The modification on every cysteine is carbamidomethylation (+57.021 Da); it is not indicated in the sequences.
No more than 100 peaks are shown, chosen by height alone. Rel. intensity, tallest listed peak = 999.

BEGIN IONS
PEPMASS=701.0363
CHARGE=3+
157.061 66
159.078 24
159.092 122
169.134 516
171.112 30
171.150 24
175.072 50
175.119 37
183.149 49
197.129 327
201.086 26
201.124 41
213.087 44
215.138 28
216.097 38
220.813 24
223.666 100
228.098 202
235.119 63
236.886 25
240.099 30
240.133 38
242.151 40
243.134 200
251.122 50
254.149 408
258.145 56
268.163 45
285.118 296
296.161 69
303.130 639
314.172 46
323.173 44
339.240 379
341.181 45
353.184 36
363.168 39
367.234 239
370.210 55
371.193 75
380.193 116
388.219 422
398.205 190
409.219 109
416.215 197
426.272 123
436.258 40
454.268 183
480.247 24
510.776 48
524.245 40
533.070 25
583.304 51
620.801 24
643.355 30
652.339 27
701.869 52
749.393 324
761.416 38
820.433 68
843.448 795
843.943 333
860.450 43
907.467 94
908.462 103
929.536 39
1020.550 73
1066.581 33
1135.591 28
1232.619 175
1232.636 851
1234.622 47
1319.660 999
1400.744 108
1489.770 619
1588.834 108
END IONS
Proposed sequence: SSAGLPVGISPDLSAPKDFSR (prob. 99%)
Modifications: none
Formula: C92H149N25O31
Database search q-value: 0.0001
Source protein: Helicase HerA central domain-containing protein (NVIE_021920, A0A060HLW7)
Location: 134-154
Taxon: Nitrososphaera viennensis
Measured neutral mass: 2100.087 Da
Order not fixed by the main ion series: A3-G4, G8-I9, P11-D12, F19-S20
Ion assignments: 175.119 is y(1) +R | 409.219 is y(3) +FS | 524.245 is y(4) +D | 652.339 is y(5) +K | 749.393 is y(6) +P | 820.433 is y(7) +A | 907.467 is y(8) +S | 1020.550 is y(9) +L | 510.776 is y(9)++ | 1232.619 is y(11) +PD | 1319.660 is y(12) +S | 1489.770 is y(14) +GI | 1588.834 is y(15) +V | 843.448 is y(16)++ +P | 175.072 is b(2) +SS | 303.130 is b(4) +AG | 416.215 is b(5) +L | 157.061 is b(2)-H2O | 228.098 is b(3)-H2O | 285.118 is b(4)-H2O | 398.205 is b(5)-H2O | 388.219 is a(5) | 159.078 is internal SA | 169.134 is internal PV-CO | 171.112 is internal GL | 197.129 is internal PV | 201.124 is internal IS | 213.087 is internal PD | 216.097 is internal SAG | 240.133 is internal GIS-H2O | 242.151 is internal AGL | 254.149 is internal PVG | 258.145 is internal GIS | 268.163 is internal GLP | 341.181 is internal PKD | 367.234 is internal GLPV | 454.268 is internal PVGIS | 843.943 is y(16)++ isotope | 908.462 is y(8) isotope

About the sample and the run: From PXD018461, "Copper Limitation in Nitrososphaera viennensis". The specimen is from Nitrososphaera viennensis EN76. The study examines how the soil ammonia-oxidizing archaeon Nitrososphaera viennensis responds to copper limitation induced by the chelator TETA. Transcriptomics compared copper-limited and copper-replete cultures. Proteomics covered only two copper-limited cultures harvested on day 13, with no control proteomes. Experimental condition: strain: EN76; material: cells; treatment: copper limitation (TETA chelator); time: 13 days; extract: TRIzol protein extract. The protease here was trypsin. What were the spectra measured on? Q Exactive Plus. Fragment m/z values are singly charged equivalents where a charge could be assigned, and as recorded otherwise.